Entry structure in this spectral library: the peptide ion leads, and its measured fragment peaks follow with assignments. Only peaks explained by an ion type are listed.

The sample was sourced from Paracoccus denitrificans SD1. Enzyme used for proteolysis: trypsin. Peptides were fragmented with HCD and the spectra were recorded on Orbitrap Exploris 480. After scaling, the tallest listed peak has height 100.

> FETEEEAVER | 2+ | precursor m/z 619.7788
mass=102.055, RelativeIntensity=14, assignment=immonium E
mass=120.081, RelativeIntensity=100, assignment=immonium F
mass=175.119, RelativeIntensity=24, assignment=y1
mass=203.101, RelativeIntensity=7, assignment=internal-ET-CO
mass=213.086, RelativeIntensity=4, assignment=internal-ET-H2O
mass=231.097, RelativeIntensity=13, assignment=internal-ET
mass=249.123, RelativeIntensity=89, assignment=a2
mass=277.118, RelativeIntensity=44, assignment=b2
mass=304.163, RelativeIntensity=13, assignment=y2
mass=360.149, RelativeIntensity=4, assignment=b3-H2O
mass=403.230, RelativeIntensity=6, assignment=y3
mass=474.271, RelativeIntensity=22, assignment=y4
mass=603.310, RelativeIntensity=24, assignment=y5
mass=732.349, RelativeIntensity=42, assignment=y6
mass=861.398, RelativeIntensity=25, assignment=y7
mass=962.442, RelativeIntensity=96, assignment=y8
mass=1073.462, RelativeIntensity=6, assignment=y9-H2O
mass=1091.477, RelativeIntensity=12, assignment=y9
How sure: firm

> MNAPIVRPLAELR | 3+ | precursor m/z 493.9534
mass=104.053, RelativeIntensity=45, assignment=immonium M
mass=112.087, RelativeIntensity=1, assignment=immonium R-NH3
mass=158.092, RelativeIntensity=7, assignment=y1-NH3
mass=175.119, RelativeIntensity=17, assignment=y1
mass=183.149, RelativeIntensity=7, assignment=internal-PI-CO
mass=186.087, RelativeIntensity=4, assignment=internal-NA
mass=211.144, RelativeIntensity=5, assignment=internal-PI
mass=218.096, RelativeIntensity=4, assignment=a2
mass=229.064, RelativeIntensity=11, assignment=b2-NH3
mass=246.090, RelativeIntensity=38, assignment=b2
mass=271.177, RelativeIntensity=4, assignment=y2-NH3
mass=288.203, RelativeIntensity=38, assignment=y2
mass=300.101, RelativeIntensity=3, assignment=b3-NH3
mass=317.128, RelativeIntensity=10, assignment=b3
mass=388.579, RelativeIntensity=11, assignment=y10+++
mass=427.765, RelativeIntensity=4, assignment=y7++
mass=466.316, RelativeIntensity=1, assignment=internal-PIVR
mass=477.299, RelativeIntensity=13, assignment=y8++
mass=533.840, RelativeIntensity=23, assignment=y9++
mass=573.856, RelativeIntensity=8, assignment=y10-NH3++
mass=582.366, RelativeIntensity=100, assignment=y10++
mass=609.374, RelativeIntensity=3, assignment=y11-NH3++
mass=617.885, RelativeIntensity=56, assignment=y11++
mass=666.393, RelativeIntensity=19, assignment=y12-NH3++
mass=674.906, RelativeIntensity=61, assignment=y12++
mass=698.419, RelativeIntensity=10, assignment=y6
mass=936.564, RelativeIntensity=6, assignment=y8-NH3
mass=1049.641, RelativeIntensity=1, assignment=y9-NH3
How sure: firm

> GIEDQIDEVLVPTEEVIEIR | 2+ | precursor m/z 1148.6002
mass=171.113, RelativeIntensity=2, assignment=b2
mass=175.119, RelativeIntensity=4, assignment=y1
mass=244.093, RelativeIntensity=3, assignment=internal-DQ
mass=245.076, RelativeIntensity=2, assignment=internal-ED
mass=288.202, RelativeIntensity=5, assignment=y2
mass=300.154, RelativeIntensity=2, assignment=b3
mass=355.124, RelativeIntensity=3, assignment=internal-EDQ-H2O
mass=357.176, RelativeIntensity=2, assignment=internal-DQI
mass=373.135, RelativeIntensity=4, assignment=internal-EDQ
mass=415.183, RelativeIntensity=3, assignment=b4
mass=417.245, RelativeIntensity=3, assignment=y3
mass=472.203, RelativeIntensity=2, assignment=internal-DQID
mass=486.215, RelativeIntensity=3, assignment=internal-IEDQ
mass=525.228, RelativeIntensity=2, assignment=b5-H2O
mass=526.213, RelativeIntensity=2, assignment=b5-NH3
mass=530.329, RelativeIntensity=2, assignment=y4
mass=543.241, RelativeIntensity=6, assignment=b5
mass=628.330, RelativeIntensity=2, assignment=a6
mass=638.315, RelativeIntensity=2, assignment=b6-H2O
mass=639.304, RelativeIntensity=2, assignment=b6-NH3
mass=656.325, RelativeIntensity=6, assignment=b6
mass=753.345, RelativeIntensity=2, assignment=b7-H2O
mass=758.438, RelativeIntensity=2, assignment=y6
mass=771.349, RelativeIntensity=3, assignment=b7
mass=882.382, RelativeIntensity=2, assignment=b8-H2O
mass=883.371, RelativeIntensity=2, assignment=b8-NH3
mass=900.391, RelativeIntensity=4, assignment=b8
mass=971.464, RelativeIntensity=2, assignment=a9
mass=981.454, RelativeIntensity=3, assignment=b9-H2O
mass=988.528, RelativeIntensity=2, assignment=y8
mass=999.461, RelativeIntensity=9, assignment=b9
mass=1067.567, RelativeIntensity=2, assignment=y9-H2O
mass=1068.558, RelativeIntensity=2, assignment=y9-NH3
mass=1085.583, RelativeIntensity=100, assignment=y9
mass=1094.529, RelativeIntensity=1, assignment=b10-H2O
mass=1095.542, RelativeIntensity=2, assignment=b10-H2O isotope
mass=1112.545, RelativeIntensity=6, assignment=b10
mass=1184.652, RelativeIntensity=27, assignment=y10
mass=1193.602, RelativeIntensity=1, assignment=b11-H2O
mass=1211.621, RelativeIntensity=3, assignment=b11
mass=1297.736, RelativeIntensity=32, assignment=y11
mass=1396.807, RelativeIntensity=10, assignment=y12
mass=1525.847, RelativeIntensity=5, assignment=y13
mass=1640.876, RelativeIntensity=18, assignment=y14
mass=1753.962, RelativeIntensity=6, assignment=y15
How sure: firm